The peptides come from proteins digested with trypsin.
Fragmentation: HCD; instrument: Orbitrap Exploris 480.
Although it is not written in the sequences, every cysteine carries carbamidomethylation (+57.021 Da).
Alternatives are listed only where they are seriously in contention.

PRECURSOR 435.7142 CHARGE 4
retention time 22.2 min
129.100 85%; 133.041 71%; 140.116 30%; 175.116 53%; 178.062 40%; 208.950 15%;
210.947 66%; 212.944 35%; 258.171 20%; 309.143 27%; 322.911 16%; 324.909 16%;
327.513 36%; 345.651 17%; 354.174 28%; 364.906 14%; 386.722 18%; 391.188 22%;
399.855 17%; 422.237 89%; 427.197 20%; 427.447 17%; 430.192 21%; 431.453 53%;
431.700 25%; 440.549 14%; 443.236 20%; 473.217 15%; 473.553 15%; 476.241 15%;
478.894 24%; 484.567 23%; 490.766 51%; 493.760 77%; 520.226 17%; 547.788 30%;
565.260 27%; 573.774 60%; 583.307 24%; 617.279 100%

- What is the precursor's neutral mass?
  1738.828 Da, calculated as (m/z − 1.00728) × 4.

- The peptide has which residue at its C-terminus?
  Arginine, R.

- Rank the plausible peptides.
  CKDGNANHAQEALRR - confident, 99%

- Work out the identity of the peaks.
  133.041,a1
175.116,y1
258.171,y4^2
327.513,y8^3
386.722,y6^2
422.237,y7^2
431.453,parent-NH3^4
431.700,parent-NH3^4 13C
484.567,y13^3
490.766,y8^2
547.788,y9^2
583.307,y10^2

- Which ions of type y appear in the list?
  y1, y4, y6, y7, y8, y9, y10 and y13.

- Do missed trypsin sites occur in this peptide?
  Missed cleavage count: 2; located after K2 and R14.

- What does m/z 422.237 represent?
  The peak at m/z 422.237 is y7^2: the last 7 residues (AQEALRR), charge 2+.

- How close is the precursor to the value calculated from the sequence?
  The calculated m/z is 435.7143, so the error is -0.3 ppm.